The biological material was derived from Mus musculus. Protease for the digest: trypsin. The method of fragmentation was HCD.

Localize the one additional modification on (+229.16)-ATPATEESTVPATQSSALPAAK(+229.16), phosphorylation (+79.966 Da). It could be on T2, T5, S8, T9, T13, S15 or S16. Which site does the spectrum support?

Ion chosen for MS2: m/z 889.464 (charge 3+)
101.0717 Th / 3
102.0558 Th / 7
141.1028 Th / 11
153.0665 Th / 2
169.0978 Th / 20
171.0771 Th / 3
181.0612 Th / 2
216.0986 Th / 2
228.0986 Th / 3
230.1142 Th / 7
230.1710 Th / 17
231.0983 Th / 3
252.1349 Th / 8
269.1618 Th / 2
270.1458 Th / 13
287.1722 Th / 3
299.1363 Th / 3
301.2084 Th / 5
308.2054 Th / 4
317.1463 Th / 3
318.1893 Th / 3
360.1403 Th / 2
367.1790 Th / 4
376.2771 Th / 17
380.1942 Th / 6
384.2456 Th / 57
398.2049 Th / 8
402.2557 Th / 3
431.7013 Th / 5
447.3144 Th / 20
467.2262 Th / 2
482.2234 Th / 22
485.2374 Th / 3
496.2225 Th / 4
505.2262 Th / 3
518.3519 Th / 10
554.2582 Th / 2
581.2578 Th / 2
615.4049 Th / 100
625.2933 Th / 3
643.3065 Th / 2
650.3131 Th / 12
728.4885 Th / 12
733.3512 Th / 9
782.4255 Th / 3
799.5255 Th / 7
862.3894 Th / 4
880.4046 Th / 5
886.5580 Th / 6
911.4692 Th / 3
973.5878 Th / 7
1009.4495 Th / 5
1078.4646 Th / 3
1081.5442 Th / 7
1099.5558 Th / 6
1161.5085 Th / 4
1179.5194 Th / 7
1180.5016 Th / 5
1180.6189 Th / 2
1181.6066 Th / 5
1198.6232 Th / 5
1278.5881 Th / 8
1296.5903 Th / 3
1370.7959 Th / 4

It sits on T2: (+229.16)-AT(+79.97)PATEESTVPATQSSALPAAK(+229.16). Localization to T2 is in line with b(2) at 482.2234 and b(4) at 650.3131; localization to T5 is not. Evidence: b(2) at 482.2234, b(4) at 650.3131 and b(6) at 880.4046. Fits T2. Does not fit S8. b(2) at 482.2234, b(4) at 650.3131 and b(6) at 880.4046 will fit T2 but will not fit T9.

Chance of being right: 0.99
Peaks accounted for:
mz,ion
376.2771,y(1)
447.3144,y(2)
518.3519,y(3)
615.4049,y(4)
308.2054,y(4)^2
728.4885,y(5)
799.5255,y(6)
886.5580,y(7)
973.5878,y(8)
1370.7959,y(12)
301.2084,b(1)
482.2234,b(2)
650.3131,b(4)
880.4046,b(6)
1009.4495,b(7)
1296.5903,b(10)
384.2456,b(2)-H3PO4
733.3512,b(5)-H2O
782.4255,b(6)-H3PO4
862.3894,b(6)-H2O
911.4692,b(7)-H3PO4
1078.4646,b(8)-H2O
1099.5558,b(9)-H3PO4
1179.5194,b(9)-H2O
1198.6232,b(10)-H3PO4
1278.5881,b(10)-H2O
141.1028,PA-CO internal
169.0978,PA internal
216.0986,QS internal
230.1142,TQ internal
231.0983,TE internal
252.1349,PAT-H2O internal
270.1458,PAT internal
299.1363,TQS-H2O internal
317.1463,TQS internal
360.1403,TEE internal
398.2049,PATQ internal
485.2374,PATQS internal
101.0717,immonium Q
102.0558,immonium E
230.1710,cleaved tag